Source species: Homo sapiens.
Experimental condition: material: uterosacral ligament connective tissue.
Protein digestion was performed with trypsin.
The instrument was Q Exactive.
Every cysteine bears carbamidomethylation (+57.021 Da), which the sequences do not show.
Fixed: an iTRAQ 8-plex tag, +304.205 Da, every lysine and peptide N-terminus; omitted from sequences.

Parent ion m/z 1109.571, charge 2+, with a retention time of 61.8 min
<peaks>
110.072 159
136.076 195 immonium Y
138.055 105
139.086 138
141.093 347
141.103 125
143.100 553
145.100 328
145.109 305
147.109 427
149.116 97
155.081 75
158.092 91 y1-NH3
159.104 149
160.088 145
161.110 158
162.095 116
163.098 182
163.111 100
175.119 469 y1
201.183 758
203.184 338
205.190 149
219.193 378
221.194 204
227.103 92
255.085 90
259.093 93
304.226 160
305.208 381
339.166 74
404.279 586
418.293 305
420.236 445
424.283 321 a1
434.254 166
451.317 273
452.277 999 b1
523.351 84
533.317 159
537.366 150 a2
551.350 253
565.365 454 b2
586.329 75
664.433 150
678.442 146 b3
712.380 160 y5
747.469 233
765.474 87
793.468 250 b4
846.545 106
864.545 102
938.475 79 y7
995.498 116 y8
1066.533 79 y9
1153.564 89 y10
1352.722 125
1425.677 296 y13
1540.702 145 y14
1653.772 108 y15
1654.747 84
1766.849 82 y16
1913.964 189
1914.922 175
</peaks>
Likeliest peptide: FLIDGSQSAGPEFQYVR (prob. 99%)
Chemical formula: C94[13C]7H152N25[15N]O30
Intensity explained: 30%
Bonds covered: 10 of 16
Protein match: Collagen alpha-3(VI) chain (COL6A3, P12111)
Protein positions: 1236-1252
Measured neutral mass: 2217.127 Da
Specificity: one end was not made by the enzyme